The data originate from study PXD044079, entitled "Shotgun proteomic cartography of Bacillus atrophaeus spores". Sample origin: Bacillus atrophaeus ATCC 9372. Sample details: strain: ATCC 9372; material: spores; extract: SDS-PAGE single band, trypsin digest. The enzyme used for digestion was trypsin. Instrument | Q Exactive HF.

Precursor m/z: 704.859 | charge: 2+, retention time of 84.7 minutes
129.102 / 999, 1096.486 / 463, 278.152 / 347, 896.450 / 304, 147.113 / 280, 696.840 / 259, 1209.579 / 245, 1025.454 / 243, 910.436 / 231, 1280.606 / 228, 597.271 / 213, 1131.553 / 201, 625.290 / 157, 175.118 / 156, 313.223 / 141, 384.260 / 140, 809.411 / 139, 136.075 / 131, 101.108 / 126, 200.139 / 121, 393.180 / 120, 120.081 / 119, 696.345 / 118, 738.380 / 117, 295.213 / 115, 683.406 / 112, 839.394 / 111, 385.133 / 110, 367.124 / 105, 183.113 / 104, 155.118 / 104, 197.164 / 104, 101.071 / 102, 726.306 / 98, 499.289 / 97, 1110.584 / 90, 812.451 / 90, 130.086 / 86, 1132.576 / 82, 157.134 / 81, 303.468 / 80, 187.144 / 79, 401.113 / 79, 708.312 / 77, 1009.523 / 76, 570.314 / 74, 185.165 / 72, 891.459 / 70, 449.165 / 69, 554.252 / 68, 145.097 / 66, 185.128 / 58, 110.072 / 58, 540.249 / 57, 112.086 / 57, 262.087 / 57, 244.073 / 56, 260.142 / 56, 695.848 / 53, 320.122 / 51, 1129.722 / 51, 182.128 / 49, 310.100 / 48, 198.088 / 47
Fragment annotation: 147.11 = y1, 278.15 = y2, 393.18 = y3, 540.25 = y4, 597.27 = y5, 726.31 = y6, 839.39 = y7, 910.44 = y8, 1025.45 = y9, 1096.49 = y10, 1209.58 = y11, 1280.61 = y12, 200.14 = b2, 313.22 = b3, 384.26 = b4, 499.29 = b5, 570.31 = b6, 683.41 = b7, 812.45 = b8, 1131.55 = b11, 129.10 = y1-H2O, 130.09 = y1-NH3, 260.14 = y2-H2O, 708.31 = y6-H2O, 182.13 = b2-H2O, 183.11 = b2-NH3, 295.21 = b3-H2O, 101.11 = a1, 695.85 = p-H2O 2+, 696.35 = p-NH3 2+, 157.13 = int AI-CO, 185.13 = int AI, 320.12 = int GFD, 449.17 = int EGFD, 120.08 = imm. F
ID: KAIADALEGFDMK
Confidence in the match: 99%
PTMs: none; Theoretical neutral mass: 1407.7068 Da; Bond coverage: 12 of 12; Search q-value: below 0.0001; Measured neutral mass: 1407.703 Da; Residues the ladder does not order: none